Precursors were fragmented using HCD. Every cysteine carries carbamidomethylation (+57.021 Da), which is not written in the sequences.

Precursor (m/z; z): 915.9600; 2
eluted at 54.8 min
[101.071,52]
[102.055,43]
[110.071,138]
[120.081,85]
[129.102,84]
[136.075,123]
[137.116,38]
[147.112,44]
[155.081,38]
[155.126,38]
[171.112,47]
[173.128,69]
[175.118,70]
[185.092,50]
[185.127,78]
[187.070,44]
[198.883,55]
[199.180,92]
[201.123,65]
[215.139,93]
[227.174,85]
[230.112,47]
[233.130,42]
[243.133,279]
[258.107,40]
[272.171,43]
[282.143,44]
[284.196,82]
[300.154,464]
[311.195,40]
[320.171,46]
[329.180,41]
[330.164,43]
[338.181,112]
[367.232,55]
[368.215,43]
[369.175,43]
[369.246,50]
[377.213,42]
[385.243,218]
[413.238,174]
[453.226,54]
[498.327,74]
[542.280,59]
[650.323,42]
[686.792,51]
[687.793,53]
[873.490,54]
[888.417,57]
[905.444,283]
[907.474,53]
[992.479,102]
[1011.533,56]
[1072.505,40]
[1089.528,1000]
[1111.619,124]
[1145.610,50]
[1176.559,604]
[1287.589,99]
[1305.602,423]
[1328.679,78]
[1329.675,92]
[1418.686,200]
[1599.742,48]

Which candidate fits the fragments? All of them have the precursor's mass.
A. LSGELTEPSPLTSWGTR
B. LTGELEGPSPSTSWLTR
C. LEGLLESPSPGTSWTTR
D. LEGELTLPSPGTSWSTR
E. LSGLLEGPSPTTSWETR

The answer is C.

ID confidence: secure
Marked peaks: 175.118 = y1; 377.213 = y3; 650.323 = y5; 905.444 = y8; 453.226 = y8²⁺; 992.479 = y9; 1089.528 = y10; 1176.559 = y11; 1305.602 = y12; 1418.686 = y13; 243.133 = b2; 300.154 = b3; 413.238 = b4; 888.417 = y8-NH3; 1072.505 = y10-NH3; 1287.589 = y12-H2O; 282.143 = b3-H2O; 215.139 = a2; 385.243 = a4; 155.081 = PG internal; 171.112 = GL internal; 185.092 = SP internal; 187.070 = EG internal; 199.180 = LL-CO internal; 227.174 = LL internal; 284.196 = GLL internal; 330.164 = LES internal; 369.175 = SPSP internal; 102.055 = immonium E